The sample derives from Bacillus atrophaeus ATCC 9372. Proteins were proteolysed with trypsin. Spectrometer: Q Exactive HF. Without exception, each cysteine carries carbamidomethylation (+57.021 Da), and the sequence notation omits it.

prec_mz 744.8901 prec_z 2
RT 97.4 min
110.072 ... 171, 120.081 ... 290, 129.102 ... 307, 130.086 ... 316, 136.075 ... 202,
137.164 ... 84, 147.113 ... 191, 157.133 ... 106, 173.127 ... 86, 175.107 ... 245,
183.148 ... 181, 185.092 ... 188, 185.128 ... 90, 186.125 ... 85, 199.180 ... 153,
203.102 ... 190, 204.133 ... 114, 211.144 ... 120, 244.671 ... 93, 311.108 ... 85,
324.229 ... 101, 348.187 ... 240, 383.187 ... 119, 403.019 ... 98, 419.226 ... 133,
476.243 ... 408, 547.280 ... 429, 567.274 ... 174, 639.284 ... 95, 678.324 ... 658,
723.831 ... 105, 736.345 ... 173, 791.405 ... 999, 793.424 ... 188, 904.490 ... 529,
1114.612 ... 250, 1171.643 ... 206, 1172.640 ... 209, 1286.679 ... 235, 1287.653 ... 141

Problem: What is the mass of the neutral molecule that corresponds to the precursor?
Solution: In daltons, 1487.766, from (m/z − 1.00728) × 2.

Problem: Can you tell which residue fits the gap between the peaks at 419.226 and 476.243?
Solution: The gap amounts to 57.017; the matching residue is glycine (G) at residue mass 57.021.

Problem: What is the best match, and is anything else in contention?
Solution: TTDGPLLLMAGAGSGK (very strong, 99%)

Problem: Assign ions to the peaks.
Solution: 147.113 -> y1+; 204.133 -> y2+; 348.187 -> y4+; 419.226 -> y5+; 476.243 -> y6+; 547.280 -> y7+; 678.324 -> y8+; 791.405 -> y9+; 904.490 -> y10+; 1114.612 -> y12+; 1171.643 -> y13+; 1286.679 -> y14+; 203.102 -> b2+; 129.102 -> y1-H2O+; 130.086 -> y1-NH3+; 185.092 -> b2-H2O+; 567.274 -> b6-H2O+; 175.107 -> a2+; 183.148 -> int. PL-CO; 211.144 -> int. PL; 324.229 -> int. PLL; 1172.640 -> y13+ isotope

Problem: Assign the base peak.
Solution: At m/z 791.405 the ion is y9+, which denotes the last 9 residues (LMAGAGSGK), charge 1+.

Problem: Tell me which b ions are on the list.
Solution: b2.